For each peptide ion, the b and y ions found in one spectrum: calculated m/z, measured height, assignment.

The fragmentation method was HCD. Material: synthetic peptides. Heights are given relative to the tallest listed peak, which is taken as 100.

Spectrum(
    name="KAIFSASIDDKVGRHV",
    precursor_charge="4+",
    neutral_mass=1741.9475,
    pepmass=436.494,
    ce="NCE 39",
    mzs=[1038.569, 925.485, 810.458, 705.393, 695.431, 642.339, 618.361, 598.823, 567.336, 563.304, 547.324, 519.788, 468.268, 463.246, 460.292, 411.246, 405.733, 348.219, 313.223, 255.145, 200.139, 118.086],
    intensities=[1, 32, 18, 4, 28, 3, 8, 7, 80, 25, 21, 13, 100, 41, 34, 7, 21, 21, 39, 24, 12, 11],
    ann=["y9", "y8", "y7", "b7", "y6", "y12(2+)", "b6", "y11(2+)", "y5", "y10(2+)", "b5", "y9(2+)", "y4", "y8(2+)", "b4", "y3", "y7(2+)", "y6(2+)", "b3", "y2", "b2", "y1"]
)

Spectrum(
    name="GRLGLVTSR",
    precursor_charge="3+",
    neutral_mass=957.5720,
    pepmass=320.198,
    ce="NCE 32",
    mzs=[596.388, 497.319, 462.267, 384.235, 363.199, 327.214, 262.151, 214.130, 175.119],
    intensities=[2, 52, 22, 49, 100, 5, 31, 15, 52],
    ann=["b6", "b5", "y4", "b4", "y3", "b3", "y2", "b2", "y1"]
)

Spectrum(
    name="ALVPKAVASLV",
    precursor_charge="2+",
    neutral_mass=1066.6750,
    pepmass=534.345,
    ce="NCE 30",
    mzs=[950.603, 883.561, 837.519, 784.493, 750.487, 687.440, 679.450, 580.382, 488.308, 442.284, 419.263, 392.750, 381.250, 375.747, 318.202, 284.197, 231.170, 185.128, 118.086],
    intensities=[12, 16, 37, 97, 9, 2, 7, 4, 2, 6, 3, 9, 1, 1, 4, 31, 24, 100, 39],
    ann=["b10", "y9", "b9", "y8", "b8", "y7", "b7", "b6", "y5", "y9(2+)", "b9(2+)", "y8(2+)", "b4", "b8(2+)", "y3", "b3", "y2", "b2", "y1"]
)

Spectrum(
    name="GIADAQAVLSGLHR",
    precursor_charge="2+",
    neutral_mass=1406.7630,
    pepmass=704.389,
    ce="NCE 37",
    mzs=[1237.665, 1166.628, 1051.601, 980.564, 852.505, 781.468, 726.378, 682.399, 627.310, 569.315, 556.273, 482.283, 428.214, 425.262, 357.177, 312.178, 242.150, 175.119, 171.113],
    intensities=[20, 21, 31, 49, 100, 71, 2, 83, 4, 50, 4, 25, 7, 3, 12, 13, 14, 37, 43],
    ann=["y12", "y11", "y10", "y9", "y8", "y7", "b8", "y6", "b7", "y5", "b6", "y4", "b5", "y3", "b4", "y2", "b3", "y1", "b2"]
)

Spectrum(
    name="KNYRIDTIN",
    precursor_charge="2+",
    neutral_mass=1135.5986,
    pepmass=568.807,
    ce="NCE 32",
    mzs=[1008.511, 1004.552, 894.468, 891.468, 790.421, 562.310, 502.780, 446.238, 395.714, 246.145, 133.061],
    intensities=[48, 38, 20, 68, 37, 13, 39, 34, 14, 16, 100],
    ann=["y8", "b8", "y7", "b7", "b6", "b4", "b8(2+)", "b7(2+)", "b6(2+)", "y2", "y1"]
)

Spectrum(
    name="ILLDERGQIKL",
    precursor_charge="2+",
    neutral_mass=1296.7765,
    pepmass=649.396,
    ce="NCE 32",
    mzs=[1184.700, 1071.616, 1038.594, 958.532, 925.510, 843.505, 714.462, 592.854, 584.329, 583.848, 536.311, 479.769, 455.286, 422.256, 260.197, 227.175, 132.102],
    intensities=[21, 100, 66, 47, 55, 33, 9, 53, 8, 9, 20, 10, 5, 17, 45, 67, 15],
    ann=["y10", "y9", "b9", "y8", "b8", "y7", "y6", "y10(2+)", "b5", "b10(2+)", "y9(2+)", "y8(2+)", "b4", "y7(2+)", "y2", "b2", "y1"]
)